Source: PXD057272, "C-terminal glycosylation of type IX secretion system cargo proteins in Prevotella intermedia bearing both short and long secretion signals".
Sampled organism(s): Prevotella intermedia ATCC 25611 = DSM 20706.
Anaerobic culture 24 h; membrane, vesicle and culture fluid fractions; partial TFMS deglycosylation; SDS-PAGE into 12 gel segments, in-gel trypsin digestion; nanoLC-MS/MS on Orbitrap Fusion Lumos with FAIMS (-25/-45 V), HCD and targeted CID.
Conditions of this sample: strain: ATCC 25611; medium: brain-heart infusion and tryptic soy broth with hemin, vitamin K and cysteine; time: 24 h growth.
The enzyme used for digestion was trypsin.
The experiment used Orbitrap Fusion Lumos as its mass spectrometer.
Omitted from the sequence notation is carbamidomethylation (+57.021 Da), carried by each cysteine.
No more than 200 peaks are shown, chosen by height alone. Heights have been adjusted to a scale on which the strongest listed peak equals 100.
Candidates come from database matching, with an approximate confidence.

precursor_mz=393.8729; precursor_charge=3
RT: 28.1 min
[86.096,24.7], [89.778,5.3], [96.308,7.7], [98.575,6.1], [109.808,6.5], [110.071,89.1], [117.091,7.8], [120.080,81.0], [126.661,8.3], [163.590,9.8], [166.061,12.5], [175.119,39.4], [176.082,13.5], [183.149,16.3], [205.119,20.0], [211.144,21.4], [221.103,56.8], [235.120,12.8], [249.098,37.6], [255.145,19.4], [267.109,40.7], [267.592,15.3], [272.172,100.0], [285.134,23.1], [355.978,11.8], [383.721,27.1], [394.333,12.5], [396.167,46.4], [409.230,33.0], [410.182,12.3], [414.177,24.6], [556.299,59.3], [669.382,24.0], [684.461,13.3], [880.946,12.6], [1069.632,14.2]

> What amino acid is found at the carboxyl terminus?
The residue is arginine (R).

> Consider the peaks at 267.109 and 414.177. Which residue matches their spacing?
The two peaks differ by 147.068; this matches phenylalanine (F), residue mass 147.068.

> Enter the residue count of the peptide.
Residue count: 9.

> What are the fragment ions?
y1 (175.119); y2 (272.172); y3 (409.230); y3²⁺ (205.119); y4 (556.299); y5 (669.382); y6²⁺ (383.721); b2 (267.109); b3 (414.177); y2-NH3 (255.145); b2-H2O (249.098); b3-H2O (396.167); internal PL-CO (183.149); internal PL (211.144); internal HP (235.120); internal HF (285.134); imm(L/I) (86.096); imm(H) (110.071); imm(F) (120.080)

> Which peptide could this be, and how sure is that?
EHFPLFHPR
ID confidence: 0.99

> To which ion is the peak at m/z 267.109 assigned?
m/z 267.109 is assigned as b2, that is, the first 2 residues (EH), charge 1+.

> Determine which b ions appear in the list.
b2 and b3.

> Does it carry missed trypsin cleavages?
Missed cleavages: none.